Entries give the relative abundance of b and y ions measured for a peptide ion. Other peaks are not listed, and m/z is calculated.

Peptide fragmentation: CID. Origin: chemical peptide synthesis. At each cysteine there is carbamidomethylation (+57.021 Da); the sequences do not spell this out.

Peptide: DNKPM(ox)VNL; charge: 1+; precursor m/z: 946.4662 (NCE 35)
455.225	2	b(4)
589.301	100	y(5)
602.260	4	b(5)
701.329	26	b(6)
717.396	17	y(6)
815.372	20	b(7)
831.439	91	y(7)

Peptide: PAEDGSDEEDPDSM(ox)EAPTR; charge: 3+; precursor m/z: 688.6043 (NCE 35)
276.167	2	y(2)
298.140	4	b(3)
360.671	4	y(6)++
373.219	73	y(3)
404.187	10	y(7)++
413.167	5	b(4)
444.257	35	y(4)
470.188	3	b(5)
510.227	100	y(9)++
557.220	8	b(6)
567.740	27	y(10)++
573.299	23	y(5)
632.262	9	y(11)++
672.247	21	b(7)
720.334	9	y(6)
754.296	3	y(13)++
797.812	1	y(14)++
801.290	20	b(8)
807.367	6	y(7)
826.323	2	y(15)++
883.836	2	y(16)++
922.393	4	y(8)
930.332	34	b(9)
983.876	1	y(18)++
1019.446	12	y(9)
1045.359	80	b(10)
1134.473	4	y(10)
1257.439	8	b(12)
1344.471	3	b(13)

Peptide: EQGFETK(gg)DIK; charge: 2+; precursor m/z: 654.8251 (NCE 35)
258.108	12	b(2)
260.197	94	y(2)
315.130	2	b(3)
359.708	2	y(5)++
375.224	34	y(3)
462.198	4	b(4)
497.764	9	y(7)++
525.230	3	b(8)++
526.275	41	y(8)++
581.772	23	b(9)++
590.304	19	y(9)++
591.241	14	b(5)
617.362	61	y(4)
692.289	2	b(6)
718.409	90	y(5)
847.452	100	y(6)
934.427	7	b(7)
994.520	16	y(7)
1049.453	46	b(8)
1051.542	81	y(8)
1162.537	16	b(9)
1179.600	1	y(9)

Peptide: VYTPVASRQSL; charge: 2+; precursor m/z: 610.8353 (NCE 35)
219.134	2	y(2)
263.139	19	b(2)
364.187	47	b(3)
429.246	36	y(8)++
479.769	57	y(9)++
503.294	4	y(4)
545.288	19	b(10)++
560.308	6	b(5)
561.301	2	y(10)++
590.326	13	y(5)
631.345	6	b(6)
661.363	15	y(6)
760.431	6	y(7)
857.484	100	y(8)
874.478	4	b(8)
958.532	32	y(9)
1002.537	4	b(9)

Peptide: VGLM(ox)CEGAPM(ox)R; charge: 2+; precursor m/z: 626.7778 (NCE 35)
270.181	5	b(3)
322.154	1	y(2)
417.217	12	b(4)
418.673	4	y(7)++
419.207	100	y(3)
490.244	16	y(4)
492.191	32	y(8)++
547.266	47	y(5)
548.733	30	y(9)++
577.247	17	b(5)
676.308	20	y(6)
706.290	14	b(6)
763.311	6	b(7)
834.348	43	b(8)
836.339	52	y(7)
983.374	15	y(8)
1078.437	5	b(10)
1153.480	1	y(10)

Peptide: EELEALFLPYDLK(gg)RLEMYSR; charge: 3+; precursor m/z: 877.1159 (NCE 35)
372.177	1	b(3)
425.214	2	y(3)
477.745	1	y(7)++
501.219	2	b(4)
556.255	2	y(4)
572.256	3	b(5)
598.814	2	y(8)++
655.356	5	y(9)++
685.297	7	y(5)
712.869	2	y(10)++
794.401	2	y(11)++
798.381	3	y(6)
832.409	8	b(7)
838.432	2	b(13)++
842.927	46	y(12)++
899.469	33	y(13)++
945.493	5	b(8)
973.025	100	b(15)++
1029.546	38	y(15)++
1065.064	43	y(16)++
1129.586	22	y(17)++
1186.128	14	y(18)++

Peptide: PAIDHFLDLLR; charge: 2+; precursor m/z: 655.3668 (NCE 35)
282.181	6	b(3)
288.203	4	y(2)
397.208	36	b(4)
401.287	65	y(3)
455.227	2	b(8)++
457.266	22	y(7)++
511.769	2	b(9)++
514.780	17	y(8)++
516.314	28	y(4)
534.267	23	b(5)
568.311	2	b(10)++
571.322	70	y(9)++
606.840	49	y(10)++
629.398	45	y(5)
681.336	21	b(6)
776.466	73	y(6)
794.420	12	b(7)
909.446	54	b(8)
913.525	100	y(7)
1022.531	8	b(9)
1028.552	57	y(8)
1135.615	12	b(10)
1141.636	16	y(9)
1212.674	4	y(10)

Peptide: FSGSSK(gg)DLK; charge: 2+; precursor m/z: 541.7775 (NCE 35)
235.108	30	b(2)
260.197	25	y(2)
292.129	3	b(3)
309.184	2	y(4)++
352.701	4	y(5)++
354.669	2	b(6)++
375.224	13	y(3)
379.161	7	b(4)
396.217	8	y(6)++
412.183	2	b(7)++
424.727	39	y(7)++
466.193	4	b(5)
468.243	53	y(8)++
617.362	23	y(4)
704.394	34	y(5)
708.331	13	b(6)
791.426	22	y(6)
823.358	38	b(7)
848.447	100	y(7)
935.479	24	y(8)
936.442	35	b(8)

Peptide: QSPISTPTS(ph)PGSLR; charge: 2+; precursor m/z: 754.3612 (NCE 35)
288.203	3	y(2)
375.235	2	y(3)
399.181	4	y(7)++
426.235	5	b(4)
432.257	2	y(4)
447.708	4	y(8)++
498.232	1	y(9)++
513.267	3	b(5)
529.309	37	y(5)
541.748	2	y(10)++
598.290	4	y(11)++
614.314	9	b(6)
646.816	69	y(12)++
690.332	7	y(13)++
696.308	68	y(6)
711.367	2	b(7)
797.355	6	y(7)
812.415	1	b(8)
894.408	100	y(8)
995.456	26	y(9)
1082.488	25	y(10)
1195.572	2	y(11)
1292.625	7	y(12)

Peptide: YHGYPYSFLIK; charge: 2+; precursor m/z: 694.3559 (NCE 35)
260.197	1	y(2)
301.130	48	b(2)
358.151	14	b(3)
373.281	1	y(3)
385.726	3	y(6)++
521.214	21	b(4)
564.761	3	b(9)++
607.381	2	y(5)
612.824	32	y(10)++
618.267	4	b(5)
770.445	1	y(6)
867.497	61	y(7)
868.362	20	b(7)
1015.431	3	b(8)
1030.561	12	y(8)
1087.582	100	y(9)
1128.515	6	b(9)
1241.599	6	b(10)

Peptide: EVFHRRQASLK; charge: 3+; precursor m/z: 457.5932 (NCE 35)
147.113	9	y(1)
351.716	2	y(6)++
376.187	1	b(3)
413.228	2	b(6)++
429.767	1	y(7)++
477.257	2	b(7)++
498.297	6	y(8)++
513.246	2	b(4)
546.325	2	y(5)
556.291	22	b(9)++
571.831	19	y(9)++
612.833	100	b(10)++
621.365	51	y(10)++

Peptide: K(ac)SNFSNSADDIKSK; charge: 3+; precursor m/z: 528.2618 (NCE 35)
186.598	1	b(3)++
234.145	6	y(2)
238.166	6	y(4)++
258.145	9	b(2)
260.132	2	b(4)++
295.679	5	y(5)++
303.648	3	b(5)++
353.193	8	y(6)++
360.669	2	b(6)++
362.240	7	y(3)
372.188	7	b(3)
388.711	11	y(7)++
404.185	23	b(7)++
432.227	14	y(8)++
439.704	4	b(8)++
475.324	16	y(4)
489.249	7	y(9)++
497.217	8	b(9)++
519.256	100	b(4)
532.765	1	y(10)++
554.731	2	b(10)++
590.351	15	y(5)
606.288	19	b(5)
663.320	41	y(12)++
675.320	3	b(12)++
705.378	64	y(6)
706.836	28	y(13)++
718.836	13	b(13)++
720.331	11	b(6)
776.415	20	y(7)
807.363	6	b(7)
863.447	7	y(8)
878.400	2	b(8)
977.490	2	y(9)
993.427	1	b(9)
1064.522	2	y(10)
1108.454	4	b(10)
1221.538	2	b(11)

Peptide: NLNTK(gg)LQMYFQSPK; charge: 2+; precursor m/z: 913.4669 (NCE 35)
331.198	19	y(3)
342.177	3	b(3)
443.225	8	b(4)
459.256	10	y(4)
571.289	10	y(9)++
606.325	51	y(5)
610.808	1	b(9)++
684.342	5	b(10)++
685.363	14	b(5)
692.358	11	y(10)++
742.882	21	y(11)++
748.372	3	b(11)++
769.388	53	y(6)
791.888	28	b(12)++
798.447	22	b(6)
799.903	65	y(12)++
840.414	2	b(13)++
856.445	70	y(13)++
900.428	42	y(7)
926.505	6	b(7)
1028.487	89	y(8)
1057.546	16	b(8)
1141.571	100	y(9)
1220.609	22	b(9)
1367.678	10	b(10)
1383.709	23	y(10)
1484.757	23	y(11)
1495.736	17	b(11)
1582.768	20	b(12)
1598.800	9	y(12)